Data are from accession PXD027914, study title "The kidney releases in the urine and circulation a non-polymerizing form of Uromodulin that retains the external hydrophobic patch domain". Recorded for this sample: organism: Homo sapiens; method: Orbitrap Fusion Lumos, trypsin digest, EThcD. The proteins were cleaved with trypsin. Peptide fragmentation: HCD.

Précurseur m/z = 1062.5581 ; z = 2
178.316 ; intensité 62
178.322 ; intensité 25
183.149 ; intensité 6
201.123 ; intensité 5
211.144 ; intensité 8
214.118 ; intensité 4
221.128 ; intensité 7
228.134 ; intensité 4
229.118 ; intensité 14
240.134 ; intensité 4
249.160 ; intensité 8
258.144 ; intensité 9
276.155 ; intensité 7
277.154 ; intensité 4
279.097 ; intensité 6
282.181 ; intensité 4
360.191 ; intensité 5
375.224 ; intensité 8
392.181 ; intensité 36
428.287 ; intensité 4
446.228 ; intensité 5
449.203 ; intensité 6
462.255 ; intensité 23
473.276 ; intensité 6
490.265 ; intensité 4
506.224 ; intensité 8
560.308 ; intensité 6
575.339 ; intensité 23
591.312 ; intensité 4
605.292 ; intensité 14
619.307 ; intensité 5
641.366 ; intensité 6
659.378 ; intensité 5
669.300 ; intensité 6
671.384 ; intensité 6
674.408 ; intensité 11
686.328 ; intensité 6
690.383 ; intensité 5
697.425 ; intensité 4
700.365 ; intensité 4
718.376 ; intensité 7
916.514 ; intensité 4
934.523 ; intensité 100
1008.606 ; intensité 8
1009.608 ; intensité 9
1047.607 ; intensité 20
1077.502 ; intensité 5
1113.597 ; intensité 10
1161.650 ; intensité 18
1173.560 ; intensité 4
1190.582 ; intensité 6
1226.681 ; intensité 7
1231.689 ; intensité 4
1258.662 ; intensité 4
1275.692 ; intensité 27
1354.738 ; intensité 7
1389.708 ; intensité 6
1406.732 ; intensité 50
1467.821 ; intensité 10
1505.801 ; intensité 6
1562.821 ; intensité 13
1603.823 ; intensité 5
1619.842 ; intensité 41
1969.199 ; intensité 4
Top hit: IDYLGGVMNNLPYVLSVEK
Reliability: 99%
Molecular formula: C97H154N22O29S; Monoisotopic mass: 2123.0973 Da; Backbone bonds with an ion: 15 of 18; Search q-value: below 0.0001; Precursor neutral mass: 2123.102 Da
Fragment ions:
* 183.15 = int LP-CO
* 201.12 = a2
* 211.14 = int LP
* 214.12 = int GGV
* 228.13 = int NL
* 229.12 = b2
* 249.16 = int YL-CO
* 258.14 = y2-H2O
* 276.16 = y2
* 277.15 = int YL
* 279.10 = int DY
* 360.19 = int PYV
* 375.22 = y3
* 392.18 = b3
* 449.20 = int DYLG
* 462.26 = y4
* 473.28 = int LPYV
* 560.31 = int PYVLS
* 575.34 = y5
* 591.31 = a6
* 619.31 = b6
* 659.38 = int PYVLSV
* 674.41 = y6
* 690.38 = a7
* 700.37 = b7-H2O
* 718.38 = b7
* 916.51 = y8-H2O
* 934.52 = y8
* 1047.61 = y9
* 1077.50 = b10
* 1161.65 = y10
* 1173.56 = b11-NH3
* 1190.58 = b11
* 1258.66 = y11-NH3
* 1275.69 = y11
* 1389.71 = y12-NH3
* 1406.73 = y12
* 1505.80 = y13
* 1562.82 = y14
* 1619.84 = y15